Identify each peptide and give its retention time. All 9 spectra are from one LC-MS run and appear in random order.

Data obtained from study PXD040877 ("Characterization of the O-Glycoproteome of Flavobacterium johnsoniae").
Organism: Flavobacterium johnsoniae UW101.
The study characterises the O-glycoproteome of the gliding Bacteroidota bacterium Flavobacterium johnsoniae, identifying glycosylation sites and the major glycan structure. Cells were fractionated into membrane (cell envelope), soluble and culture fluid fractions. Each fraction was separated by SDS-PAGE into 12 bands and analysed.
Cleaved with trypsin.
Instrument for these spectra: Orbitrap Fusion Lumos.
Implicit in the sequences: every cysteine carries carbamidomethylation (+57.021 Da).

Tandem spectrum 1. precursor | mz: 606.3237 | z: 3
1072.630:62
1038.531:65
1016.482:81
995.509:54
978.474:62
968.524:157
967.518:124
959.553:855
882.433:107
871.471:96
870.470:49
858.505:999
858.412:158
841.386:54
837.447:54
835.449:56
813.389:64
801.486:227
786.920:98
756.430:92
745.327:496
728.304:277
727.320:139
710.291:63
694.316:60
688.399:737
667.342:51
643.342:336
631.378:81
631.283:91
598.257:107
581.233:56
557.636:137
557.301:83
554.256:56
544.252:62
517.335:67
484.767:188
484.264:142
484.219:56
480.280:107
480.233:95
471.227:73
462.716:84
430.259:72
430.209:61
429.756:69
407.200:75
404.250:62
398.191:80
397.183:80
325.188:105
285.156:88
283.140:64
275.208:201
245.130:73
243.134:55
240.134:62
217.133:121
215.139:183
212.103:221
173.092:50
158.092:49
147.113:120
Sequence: FPNANSNITGIGNLEKK
Match probability: 99%
Peak identities:
  858.51 y8
  959.55 y9
  688.40 y6
  745.33 b7
  728.30 b7-NH3
  801.49 y7
  212.10 internal PN
  275.21 y2
  215.14 internal IT
  858.41 b8
  727.32 b7-H2O
  557.64 y16+++ iso1
  217.13 a2
  147.11 y1
  598.26 internal PNANSN
  480.28 y9++
  786.92 y15++
  631.28 b6
  285.16 internal IGN
  557.30 y16+++
  631.38 y5
  1016.48 b10
  397.18 internal PNAN
  245.13 b2
  430.26 y8++ iso1
  429.76 y8++
  517.34 y4
  283.14 internal PNA
  404.25 y3
  1072.63 y10
  544.25 b5
  430.21 b4
  835.45 y16++
  484.22 internal PNANS
  841.39 b8-NH3
Apparently also in the isolation window: ELPNLPQDGVK [z=2] - b2 243.13, y6 643.34, y7 756.43, y8 870.47, y9 967.52
RT (min): 30.2

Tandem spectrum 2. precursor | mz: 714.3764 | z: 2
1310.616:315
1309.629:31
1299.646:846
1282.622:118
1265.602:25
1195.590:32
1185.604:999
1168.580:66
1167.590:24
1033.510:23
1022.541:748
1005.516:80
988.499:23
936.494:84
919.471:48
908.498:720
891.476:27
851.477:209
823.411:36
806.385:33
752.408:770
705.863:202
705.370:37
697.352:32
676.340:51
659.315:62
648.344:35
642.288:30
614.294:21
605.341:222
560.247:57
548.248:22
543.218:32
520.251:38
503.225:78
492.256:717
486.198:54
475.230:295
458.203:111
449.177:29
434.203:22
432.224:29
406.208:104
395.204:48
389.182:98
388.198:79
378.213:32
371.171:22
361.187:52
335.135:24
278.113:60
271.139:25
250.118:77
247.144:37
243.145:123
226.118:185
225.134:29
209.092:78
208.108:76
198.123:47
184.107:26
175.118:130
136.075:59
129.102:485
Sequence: KNYNGVFLPGYR
Match probability: 99%
Peak identities:
  1185.60 y10
  1299.65 y11
  752.41 y6
  1022.54 y9
  908.50 y8
  492.26 y4
  475.23 y4-NH3
  605.34 y5
  851.48 y7
  705.86 prec-NH3++
  226.12 b2-NH3
  175.12 y1
  243.15 b2
  1282.62 y11-NH3
  406.21 b3
  389.18 b3-NH3
  936.49 b8
  1005.52 y9-NH3
  388.20 b3-H2O
  503.23 b4-NH3
  250.12 internal NY-CO
  1168.58 y10-NH3
  659.32 b6-NH3
  278.11 internal NY
  136.08 Imm-Y
  560.25 b5-NH3
  676.34 b6
  395.20 y3
  919.47 b8-NH3
  520.25 b4
  705.37 prec-H2O++
  247.14 internal VF
  823.41 b7
  648.34 a6
  806.39 b7-NH3
  378.21 a3
  449.18 internal NYNG
  225.13 b2-H2O
  891.48 y8-NH3
  271.14 internal NGV
  335.14 internal YNG
  434.20 internal YNGV
RT (min): 29.7

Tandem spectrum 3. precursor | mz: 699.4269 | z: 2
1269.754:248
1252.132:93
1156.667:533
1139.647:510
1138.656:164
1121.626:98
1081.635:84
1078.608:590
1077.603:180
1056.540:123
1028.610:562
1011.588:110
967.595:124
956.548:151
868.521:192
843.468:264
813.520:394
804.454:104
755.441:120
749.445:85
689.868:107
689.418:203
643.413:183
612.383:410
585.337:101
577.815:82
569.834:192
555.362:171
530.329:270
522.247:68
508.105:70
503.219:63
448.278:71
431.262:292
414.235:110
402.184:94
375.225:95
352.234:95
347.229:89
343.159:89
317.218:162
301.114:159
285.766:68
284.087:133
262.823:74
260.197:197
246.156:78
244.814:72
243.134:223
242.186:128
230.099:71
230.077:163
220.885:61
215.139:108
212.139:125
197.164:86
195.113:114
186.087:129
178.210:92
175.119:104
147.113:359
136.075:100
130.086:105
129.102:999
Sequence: KIQSQGLLVNGLK
Match probability: 99%
Peak identities:
  129.10 y1-H2O
  1028.61 y10
  1156.67 y11
  1139.65 y11-NH3
  813.52 y8
  147.11 y1
  431.26 y4
  530.33 y5
  1269.75 y12
  260.20 y2
  868.52 b8
  569.83 b11++
  643.41 y6
  1138.66 b11
  317.22 y3
  186.09 internal QG
  242.19 b2
  967.60 b9
  755.44 b7
  414.24 y4-NH3
  1011.59 y10-NH3
  130.09 y1-NH3
  585.34 b5
  1121.63 b11-NH3
  352.23 b3-H2O
  1081.64 b10
RT (min): 28.0

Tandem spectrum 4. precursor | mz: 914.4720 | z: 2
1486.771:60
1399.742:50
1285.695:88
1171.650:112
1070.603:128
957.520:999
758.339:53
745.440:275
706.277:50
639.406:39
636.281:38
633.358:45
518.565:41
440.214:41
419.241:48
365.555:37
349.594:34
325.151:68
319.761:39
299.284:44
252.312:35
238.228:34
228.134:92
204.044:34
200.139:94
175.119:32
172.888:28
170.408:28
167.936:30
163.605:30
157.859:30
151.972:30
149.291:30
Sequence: NLNSNNTIPDLNVMIR
Match probability: 99%
Peak identities:
  957.52 y8
  745.44 y6
  1070.60 y9
  1171.65 y10
  200.14 a2
  228.13 b2
  1285.70 y11
  325.15 b3-NH3
  1486.77 y13
  758.34 b7
  1399.74 y12
  419.24 y3
  440.21 internal PDLN
  175.12 y1
RT (min): 40.4

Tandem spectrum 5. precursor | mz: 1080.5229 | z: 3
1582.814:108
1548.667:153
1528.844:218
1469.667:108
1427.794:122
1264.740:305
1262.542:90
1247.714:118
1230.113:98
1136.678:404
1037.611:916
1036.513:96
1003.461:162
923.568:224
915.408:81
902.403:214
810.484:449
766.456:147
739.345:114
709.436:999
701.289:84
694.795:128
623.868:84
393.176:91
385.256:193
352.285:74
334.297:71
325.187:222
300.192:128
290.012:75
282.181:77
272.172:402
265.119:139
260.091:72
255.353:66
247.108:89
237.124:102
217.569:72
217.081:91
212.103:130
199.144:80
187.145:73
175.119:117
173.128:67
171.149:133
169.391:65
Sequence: KGYDQFYTGSDGSAAYTYQVNLTPNIIPR
Match probability: 99%
Peak identities:
  709.44 y6
  1037.61 y9
  810.48 y7
  1136.68 y10
  272.17 y2
  1264.74 y11
  923.57 y8
  325.19 internal PNI
  1528.84 y13
  902.40 b7
  385.26 y3
  1003.46 b8
  1548.67 b15
  265.12 internal YT
  212.10 internal PN
  694.80 b13-H2O++
  1427.79 y12
  1247.71 y11-NH3
  175.12 y1
  739.35 b6
  237.12 internal YT-CO
  393.18 internal TYQ
  1262.54 b11
  247.11 internal YT-H2O
  623.87 y11-H2O++
RT (min): 41.4

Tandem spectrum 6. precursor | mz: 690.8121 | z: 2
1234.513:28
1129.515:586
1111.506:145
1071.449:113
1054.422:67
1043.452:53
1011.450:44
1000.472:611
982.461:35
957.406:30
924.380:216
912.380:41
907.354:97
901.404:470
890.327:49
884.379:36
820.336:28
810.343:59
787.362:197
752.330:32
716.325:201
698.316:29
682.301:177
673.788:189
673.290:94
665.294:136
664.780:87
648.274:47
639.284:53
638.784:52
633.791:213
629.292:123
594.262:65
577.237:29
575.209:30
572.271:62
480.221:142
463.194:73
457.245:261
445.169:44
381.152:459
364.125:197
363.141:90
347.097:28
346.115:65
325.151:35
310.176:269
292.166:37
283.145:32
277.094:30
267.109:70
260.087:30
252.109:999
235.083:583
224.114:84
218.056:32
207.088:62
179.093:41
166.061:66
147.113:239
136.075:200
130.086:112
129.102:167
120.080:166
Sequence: NHEVNASGDFYK
Match probability: 99%
Peak identities:
  252.11 b2
  1000.47 y9
  1129.52 y10
  235.08 b2-NH3
  901.40 y8
  381.15 b3
  310.18 y2
  457.25 y3
  147.11 y1
  924.38 b9
  633.79 y11++
  716.33 y6
  136.08 Imm-Y
  364.13 b3-NH3
  787.36 y7
  682.30 prec-NH3++
  129.10 y1-H2O
  120.08 Imm-F
  1111.51 y10-H2O
  480.22 b4
  665.29 b6
  629.29 y5
  1071.45 b10
  130.09 y1-NH3
  907.35 b9-NH3
  363.14 b3-H2O
  224.11 a2
  463.19 b4-NH3
  267.11 internal HE
  1054.42 b10-NH3
  594.26 b5
  572.27 y4
  1043.45 a10
  648.27 b6-NH3
  292.17 y2-H2O
  884.38 y8-NH3
  982.46 y9-H2O
  752.33 b7
  260.09 internal SGD
  577.24 b5-NH3
  698.32 y6-H2O
  1234.51 b11
RT (min): 22.0

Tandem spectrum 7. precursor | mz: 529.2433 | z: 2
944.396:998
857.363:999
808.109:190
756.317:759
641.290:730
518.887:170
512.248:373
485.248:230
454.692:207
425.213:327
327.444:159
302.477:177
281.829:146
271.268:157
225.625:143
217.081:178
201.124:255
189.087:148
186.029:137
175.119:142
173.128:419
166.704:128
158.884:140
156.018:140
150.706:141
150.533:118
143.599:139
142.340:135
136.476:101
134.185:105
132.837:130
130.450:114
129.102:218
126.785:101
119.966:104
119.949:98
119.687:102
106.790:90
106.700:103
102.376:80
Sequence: LSTDESYSR
Match probability: 99%
Peak identities:
  857.36 y7
  944.40 y8
  756.32 y6
  641.29 y5
  173.13 a2
  512.25 y4
  425.21 y3
  201.12 b2
  217.08 internal TD
  189.09 internal ST
  175.12 y1
RT (min): 20.6

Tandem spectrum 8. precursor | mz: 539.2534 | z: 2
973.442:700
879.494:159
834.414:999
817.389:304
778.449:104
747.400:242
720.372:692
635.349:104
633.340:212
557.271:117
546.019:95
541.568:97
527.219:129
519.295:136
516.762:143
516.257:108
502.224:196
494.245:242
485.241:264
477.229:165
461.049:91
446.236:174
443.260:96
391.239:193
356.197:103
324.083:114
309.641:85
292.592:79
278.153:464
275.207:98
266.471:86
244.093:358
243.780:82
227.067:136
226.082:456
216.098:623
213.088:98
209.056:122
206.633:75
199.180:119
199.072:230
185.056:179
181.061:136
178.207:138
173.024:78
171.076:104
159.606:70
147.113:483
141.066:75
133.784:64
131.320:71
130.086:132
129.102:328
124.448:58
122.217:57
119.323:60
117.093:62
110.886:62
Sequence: NENSNQLMK
Match probability: 99%
Peak identities:
  834.41 y7
  720.37 y6
  216.10 a2
  147.11 y1
  278.15 y2
  226.08 b2-H2O
  244.09 b2
  129.10 y1-H2O
  817.39 y7-NH3
  633.34 y5
  391.24 y3
  227.07 b2-NH3
  519.30 y4
  130.09 y1-NH3
RT (min): 20.1

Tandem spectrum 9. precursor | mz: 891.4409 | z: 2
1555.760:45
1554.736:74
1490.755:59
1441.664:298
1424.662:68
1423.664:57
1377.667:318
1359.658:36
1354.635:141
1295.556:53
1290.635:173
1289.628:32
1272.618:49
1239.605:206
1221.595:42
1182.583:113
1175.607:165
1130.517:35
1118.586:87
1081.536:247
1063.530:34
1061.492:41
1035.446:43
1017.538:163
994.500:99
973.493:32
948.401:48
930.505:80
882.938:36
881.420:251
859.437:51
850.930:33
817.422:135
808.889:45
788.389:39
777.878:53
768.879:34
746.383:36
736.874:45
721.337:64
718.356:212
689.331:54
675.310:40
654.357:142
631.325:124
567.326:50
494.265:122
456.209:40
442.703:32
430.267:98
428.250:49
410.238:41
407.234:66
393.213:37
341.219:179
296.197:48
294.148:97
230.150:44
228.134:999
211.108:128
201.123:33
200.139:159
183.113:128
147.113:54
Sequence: LNLSDGTSLYSHSLM(ox)K
Match probability: 99%
Peak identities:
  228.13 b2
  1377.67 y13-CH4SO
  1441.66 y13
  881.42 y7
  1081.54 y9
  718.36 y6
  1239.61 y11
  341.22 b3
  1290.64 y12-CH4SO
  1175.61 y11-CH4SO
  1017.54 y9-CH4SO
  200.14 a2
  654.36 y6-CH4SO
  1354.64 y12
  817.42 y7-CH4SO
  183.11 internal LS-H2O
  211.11 b2-NH3
  631.33 y5
  494.27 y4
  1182.58 y10
  994.50 y8
  430.27 y4-CH4SO
  294.15 y2
  1118.59 y10-CH4SO
  930.51 y8-CH4SO
  1554.74 y14
  1424.66 y13-H2O iso1
  407.23 y3
  721.34 y13++
  1490.76 y14-CH4SO
  1423.66 y13-H2O
  147.11 y1
  777.88 y14++
  859.44 prec-CH4SO++
  567.33 y5-CH4SO
  428.25 b4
  230.15 y2-CH4SO
  1221.60 y11-H2O
  410.24 b4-H2O
  1063.53 y9-H2O
  768.88 y14-H2O++
  201.12 internal LS
RT (min): 31.7